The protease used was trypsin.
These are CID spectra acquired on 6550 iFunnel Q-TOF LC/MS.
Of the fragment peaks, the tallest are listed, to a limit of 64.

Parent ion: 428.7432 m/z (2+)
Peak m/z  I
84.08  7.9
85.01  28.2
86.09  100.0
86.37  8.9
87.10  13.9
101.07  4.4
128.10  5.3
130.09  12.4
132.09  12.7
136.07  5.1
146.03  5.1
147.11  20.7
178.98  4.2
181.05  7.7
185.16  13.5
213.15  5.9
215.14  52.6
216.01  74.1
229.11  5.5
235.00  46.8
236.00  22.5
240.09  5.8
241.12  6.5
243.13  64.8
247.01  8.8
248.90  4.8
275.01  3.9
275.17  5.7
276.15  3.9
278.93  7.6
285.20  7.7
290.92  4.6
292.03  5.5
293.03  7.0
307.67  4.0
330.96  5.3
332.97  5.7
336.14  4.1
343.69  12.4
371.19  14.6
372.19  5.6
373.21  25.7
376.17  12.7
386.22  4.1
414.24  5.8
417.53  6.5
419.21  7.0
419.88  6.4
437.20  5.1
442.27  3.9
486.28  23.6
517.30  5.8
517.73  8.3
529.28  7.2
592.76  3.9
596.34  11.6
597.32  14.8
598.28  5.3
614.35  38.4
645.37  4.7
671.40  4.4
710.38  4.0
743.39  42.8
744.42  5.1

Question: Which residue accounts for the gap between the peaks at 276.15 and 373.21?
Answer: It works out to 97.06, which fits proline (P) (residue mass 97.05).

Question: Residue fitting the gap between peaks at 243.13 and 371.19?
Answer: The residue matching the gap of 128.06 is glutamine (Q), residue mass 128.06.

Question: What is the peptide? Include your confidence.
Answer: LEQLPEK
Certainty: 99%

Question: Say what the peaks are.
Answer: {"147.11": "y1", "276.15": "y2", "373.21": "y3", "614.35": "y5", "743.39": "y6", "243.13": "b2", "371.19": "b3", "130.09": "y1-NH3", "596.34": "y5-H2O", "597.32": "y5-NH3", "215.14": "a2", "86.09": "Imm-L/I", "87.10": "Imm-L/I isotope"}

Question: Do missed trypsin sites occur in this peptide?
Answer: None were missed.